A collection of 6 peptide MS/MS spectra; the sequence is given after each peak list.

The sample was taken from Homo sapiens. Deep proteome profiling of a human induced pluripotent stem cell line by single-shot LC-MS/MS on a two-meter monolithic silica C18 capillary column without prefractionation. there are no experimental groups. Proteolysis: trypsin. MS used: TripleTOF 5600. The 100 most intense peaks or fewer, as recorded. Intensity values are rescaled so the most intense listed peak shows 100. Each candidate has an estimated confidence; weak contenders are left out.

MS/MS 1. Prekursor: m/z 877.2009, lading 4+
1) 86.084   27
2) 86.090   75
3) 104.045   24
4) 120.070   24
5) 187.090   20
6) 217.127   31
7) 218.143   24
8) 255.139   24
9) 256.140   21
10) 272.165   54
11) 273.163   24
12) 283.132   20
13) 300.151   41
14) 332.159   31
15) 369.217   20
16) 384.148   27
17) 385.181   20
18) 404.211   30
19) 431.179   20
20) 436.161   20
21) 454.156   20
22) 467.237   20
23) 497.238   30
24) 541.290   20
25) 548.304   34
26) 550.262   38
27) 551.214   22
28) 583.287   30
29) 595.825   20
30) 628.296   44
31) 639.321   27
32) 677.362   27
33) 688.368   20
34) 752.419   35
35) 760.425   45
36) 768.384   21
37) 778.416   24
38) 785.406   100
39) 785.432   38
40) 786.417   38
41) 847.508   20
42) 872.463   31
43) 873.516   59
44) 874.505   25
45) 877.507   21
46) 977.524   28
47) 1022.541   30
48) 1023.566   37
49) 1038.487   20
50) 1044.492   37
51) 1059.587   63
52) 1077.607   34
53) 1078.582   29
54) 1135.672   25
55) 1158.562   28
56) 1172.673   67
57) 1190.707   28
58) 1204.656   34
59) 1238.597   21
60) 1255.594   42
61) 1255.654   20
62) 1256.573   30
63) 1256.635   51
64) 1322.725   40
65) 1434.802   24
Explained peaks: y4 = 404.211; y7 +ANV = 688.368; y8 +P = 785.406; y9 +S = 872.463; y11 +GD = 1044.492; y13 +PN = 1255.594; y13++ = 628.296; y23++ = 1158.562; b10++ = 595.825; b12 +MI = 1434.802; y3-NH3 = 272.165; y8-NH3 = 768.384; y25-H2O++ = 1256.635; b13-H2O++ = 752.419; b19-H2O++ = 1059.587; int. DPNG = 384.148; int. PANVD = 497.238; int. PIHTVE = 677.362
Likeliest peptide: WLPIHTVETIMISVISMLADPNGDSPANVDAAK
Confidence: 0.90
Theoretical neutral mass: 3504.7633 Da

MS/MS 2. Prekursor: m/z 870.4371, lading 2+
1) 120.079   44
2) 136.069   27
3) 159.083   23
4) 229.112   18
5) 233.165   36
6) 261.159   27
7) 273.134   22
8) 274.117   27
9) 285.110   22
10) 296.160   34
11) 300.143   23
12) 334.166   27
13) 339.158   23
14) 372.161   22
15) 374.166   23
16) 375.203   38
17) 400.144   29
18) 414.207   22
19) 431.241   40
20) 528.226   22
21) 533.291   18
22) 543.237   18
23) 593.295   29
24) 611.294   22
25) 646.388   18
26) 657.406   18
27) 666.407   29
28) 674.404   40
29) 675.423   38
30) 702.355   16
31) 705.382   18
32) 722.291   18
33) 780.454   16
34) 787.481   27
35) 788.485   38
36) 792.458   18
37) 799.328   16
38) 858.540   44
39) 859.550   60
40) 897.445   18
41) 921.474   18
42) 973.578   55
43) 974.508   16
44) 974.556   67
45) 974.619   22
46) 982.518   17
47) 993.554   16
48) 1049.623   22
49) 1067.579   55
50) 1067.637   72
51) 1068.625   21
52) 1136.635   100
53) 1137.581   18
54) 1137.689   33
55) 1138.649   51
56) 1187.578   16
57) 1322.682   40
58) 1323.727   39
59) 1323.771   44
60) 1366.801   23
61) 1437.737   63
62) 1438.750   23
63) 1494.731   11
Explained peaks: y5 = 674.404; y6 +L = 787.481; y7 +A = 858.540; y9 +YD = 1136.635; y10 +W = 1322.682; y11 +D = 1437.737; b5-H2O = 400.144; y11 isotope = 1438.750
Likeliest peptide: GSASDWYDALC[+57.0215]ILLR
Confidence: 0.90
Theoretical neutral mass: 1738.8349 Da

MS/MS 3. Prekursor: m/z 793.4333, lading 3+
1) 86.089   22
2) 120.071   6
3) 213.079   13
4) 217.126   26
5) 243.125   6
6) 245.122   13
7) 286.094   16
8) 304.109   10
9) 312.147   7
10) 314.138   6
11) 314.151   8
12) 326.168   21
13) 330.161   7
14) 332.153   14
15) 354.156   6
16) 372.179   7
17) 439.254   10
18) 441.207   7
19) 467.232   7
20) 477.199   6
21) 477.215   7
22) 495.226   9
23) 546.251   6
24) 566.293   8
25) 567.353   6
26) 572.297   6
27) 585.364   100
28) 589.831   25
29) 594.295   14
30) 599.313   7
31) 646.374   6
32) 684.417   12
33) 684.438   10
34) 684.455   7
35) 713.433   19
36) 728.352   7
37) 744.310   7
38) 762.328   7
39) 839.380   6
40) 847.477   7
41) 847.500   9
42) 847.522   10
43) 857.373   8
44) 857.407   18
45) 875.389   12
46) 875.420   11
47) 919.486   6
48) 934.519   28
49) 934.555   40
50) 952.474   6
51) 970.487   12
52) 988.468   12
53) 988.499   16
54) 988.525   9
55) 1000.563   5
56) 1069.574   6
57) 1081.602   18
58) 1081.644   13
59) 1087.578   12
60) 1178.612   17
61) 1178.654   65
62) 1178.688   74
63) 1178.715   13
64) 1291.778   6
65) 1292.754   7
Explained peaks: y5 = 585.364; y6 +V = 684.438; y7 +Y = 847.500; y8 +S = 934.519; y9 +F = 1081.602; y10 +P = 1178.654; y10++ = 589.831; y11++ +L = 646.374; b3 +SSE = 304.109; b5 +LE = 546.251; b7 +ES = 762.328; b8 +L = 875.389; b9 +L = 988.468; b10 +V = 1087.578; y5-H2O = 567.353; b7-H2O = 744.310; b8-H2O = 857.373; b9-H2O = 970.487; int. ELE = 372.179; int. PFSY = 495.226; int. PFSYV = 594.295
Likeliest peptide: SSELEESLLVLPFSYVPDILK
Confidence: 0.99
Theoretical neutral mass: 2377.2668 Da

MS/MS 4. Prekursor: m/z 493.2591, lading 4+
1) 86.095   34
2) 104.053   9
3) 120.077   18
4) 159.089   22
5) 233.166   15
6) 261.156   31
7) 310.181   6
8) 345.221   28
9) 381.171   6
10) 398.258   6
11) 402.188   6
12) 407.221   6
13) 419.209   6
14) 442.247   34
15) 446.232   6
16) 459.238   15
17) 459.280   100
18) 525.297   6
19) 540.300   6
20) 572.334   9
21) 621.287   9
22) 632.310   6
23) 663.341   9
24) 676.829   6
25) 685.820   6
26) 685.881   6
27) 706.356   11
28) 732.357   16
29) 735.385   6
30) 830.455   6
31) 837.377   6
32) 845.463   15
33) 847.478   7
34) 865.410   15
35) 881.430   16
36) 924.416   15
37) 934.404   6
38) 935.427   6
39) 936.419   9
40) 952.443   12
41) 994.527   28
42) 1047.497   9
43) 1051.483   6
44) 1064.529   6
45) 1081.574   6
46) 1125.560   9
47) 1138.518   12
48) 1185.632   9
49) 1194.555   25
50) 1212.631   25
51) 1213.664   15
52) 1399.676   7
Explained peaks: y3 +GIR = 345.221; y7 = 845.463; b2 +FL = 261.156; b7 = 881.430; b9 +LM = 1125.560; y4-NH3 = 442.247; b10-H2O = 1194.555; a2 = 233.166; Imm-L/I = 86.095; Imm-M = 104.053; Imm-W = 159.089
Likeliest peptide: FLSDFRDLMSWINGIR
Confidence: 0.90
Theoretical neutral mass: 1968.9880 Da

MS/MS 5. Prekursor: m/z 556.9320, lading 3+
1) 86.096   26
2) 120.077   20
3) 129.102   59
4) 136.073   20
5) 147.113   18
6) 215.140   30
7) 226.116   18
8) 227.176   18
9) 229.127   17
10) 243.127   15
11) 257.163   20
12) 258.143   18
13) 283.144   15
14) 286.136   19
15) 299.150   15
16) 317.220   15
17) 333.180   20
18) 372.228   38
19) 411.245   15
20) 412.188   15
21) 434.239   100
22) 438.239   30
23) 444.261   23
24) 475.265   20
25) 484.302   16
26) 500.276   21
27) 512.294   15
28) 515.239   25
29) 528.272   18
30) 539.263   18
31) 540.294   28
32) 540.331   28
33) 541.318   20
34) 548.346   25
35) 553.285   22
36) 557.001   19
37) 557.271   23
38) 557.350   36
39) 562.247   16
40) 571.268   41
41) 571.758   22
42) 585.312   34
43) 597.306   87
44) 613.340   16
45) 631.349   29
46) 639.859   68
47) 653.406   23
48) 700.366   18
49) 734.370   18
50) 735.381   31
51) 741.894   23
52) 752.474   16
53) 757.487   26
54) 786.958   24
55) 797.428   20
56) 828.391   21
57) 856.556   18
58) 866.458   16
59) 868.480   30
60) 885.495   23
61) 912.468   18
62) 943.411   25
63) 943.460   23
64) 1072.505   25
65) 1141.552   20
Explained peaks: y1 +K = 147.113; y3 +YQ = 438.239; y4 +F = 585.312; y6 +QD = 828.391; y7 +D = 943.411; y9++ +PT = 571.268; b3 +GVE = 286.136; b5 +LE = 528.272; y2-H2O = 257.163; y9-H2O++ = 562.247; a2 = 129.102; a3 = 258.143; a5 = 500.276; Imm-L/I = 86.096
Likeliest peptide: GVELEPTDQDFYQK
Confidence: 0.99
Theoretical neutral mass: 1667.7679 Da

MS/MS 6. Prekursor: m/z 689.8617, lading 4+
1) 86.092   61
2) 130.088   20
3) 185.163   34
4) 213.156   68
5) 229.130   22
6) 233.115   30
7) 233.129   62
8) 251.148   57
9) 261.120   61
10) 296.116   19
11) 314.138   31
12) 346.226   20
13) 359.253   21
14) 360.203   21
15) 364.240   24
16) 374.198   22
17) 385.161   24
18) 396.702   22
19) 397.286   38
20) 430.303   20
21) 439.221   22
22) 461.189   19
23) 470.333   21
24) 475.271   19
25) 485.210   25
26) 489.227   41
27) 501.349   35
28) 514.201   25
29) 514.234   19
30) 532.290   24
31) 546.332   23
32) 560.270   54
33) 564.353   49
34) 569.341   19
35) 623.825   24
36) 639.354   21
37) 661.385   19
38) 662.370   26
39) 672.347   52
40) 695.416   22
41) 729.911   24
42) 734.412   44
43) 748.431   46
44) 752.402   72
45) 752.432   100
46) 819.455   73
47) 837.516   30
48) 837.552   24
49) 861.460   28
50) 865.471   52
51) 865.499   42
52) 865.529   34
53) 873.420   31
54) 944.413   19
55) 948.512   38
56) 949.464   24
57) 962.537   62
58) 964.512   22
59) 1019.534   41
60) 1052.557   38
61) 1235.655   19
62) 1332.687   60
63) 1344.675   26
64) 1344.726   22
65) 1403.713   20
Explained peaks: y4 = 430.303; y5 +A = 501.349; y6 +C[+57.0215] = 661.385; y8 +AS = 819.455; y10 +AE = 1019.534; y14 = 1403.713; b2 +HL = 251.148; b3 +L = 364.240; b5 +SL = 564.353; b7 +MG = 752.402; b8 +I = 865.499; b9 +P = 962.537; y1-NH3 = 130.088; b3-H2O = 346.226; b5-H2O = 546.332; b7-H2O = 734.412; int. PSE = 314.138; int. PYLDA = 560.270
Likeliest peptide: HLLSLMGIPYLDAPSEAEASC[+57.0215]AALVK
Confidence: 0.90
Theoretical neutral mass: 2755.3925 Da